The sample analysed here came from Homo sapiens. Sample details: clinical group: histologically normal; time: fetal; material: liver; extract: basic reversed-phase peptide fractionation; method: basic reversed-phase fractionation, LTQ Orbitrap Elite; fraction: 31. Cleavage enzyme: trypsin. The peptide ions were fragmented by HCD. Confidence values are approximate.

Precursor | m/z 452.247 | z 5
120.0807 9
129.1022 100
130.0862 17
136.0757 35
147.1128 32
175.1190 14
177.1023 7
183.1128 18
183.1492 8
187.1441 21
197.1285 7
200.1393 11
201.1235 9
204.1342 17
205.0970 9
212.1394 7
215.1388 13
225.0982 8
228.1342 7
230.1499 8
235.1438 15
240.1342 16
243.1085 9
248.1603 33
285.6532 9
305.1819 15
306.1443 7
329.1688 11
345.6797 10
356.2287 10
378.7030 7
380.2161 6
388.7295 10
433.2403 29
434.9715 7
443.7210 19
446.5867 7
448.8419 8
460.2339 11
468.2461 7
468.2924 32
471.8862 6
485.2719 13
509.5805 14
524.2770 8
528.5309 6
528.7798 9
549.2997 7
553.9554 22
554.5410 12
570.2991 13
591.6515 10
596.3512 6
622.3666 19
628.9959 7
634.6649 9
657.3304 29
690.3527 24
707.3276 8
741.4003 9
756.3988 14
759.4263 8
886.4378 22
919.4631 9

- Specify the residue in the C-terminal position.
  Lysine, i.e. K.

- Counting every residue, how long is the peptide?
  21 residues long.

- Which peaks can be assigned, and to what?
  b2-18^2: 120.0807
y1-18: 129.1022
y1-17: 130.0862
Imm-Y: 136.0757
y1: 147.1128
y2: 204.1342
b2-17: 240.1342
y6^2: 285.6532
y3: 305.1819
y7^2: 329.1688
b3: 356.2287
y8^2: 378.7030
y5: 433.2403
precursor-17^5: 448.8419
y9^2: 460.2339
b4-17: 468.2461
b4: 485.2719
y10^2: 524.2770
y16^3: 553.9554
y6: 570.2991
y17^3: 591.6515
y18^3: 634.6649
y7: 657.3304
y8: 756.3988
y9: 919.4631

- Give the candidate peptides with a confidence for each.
  KQVEIAQREGAKYVSHGATGK
Certainty: 99%

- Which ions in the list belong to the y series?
  y1, y2, y3, y5, y6, y7, y8, y9, y10, y16, y17 and y18.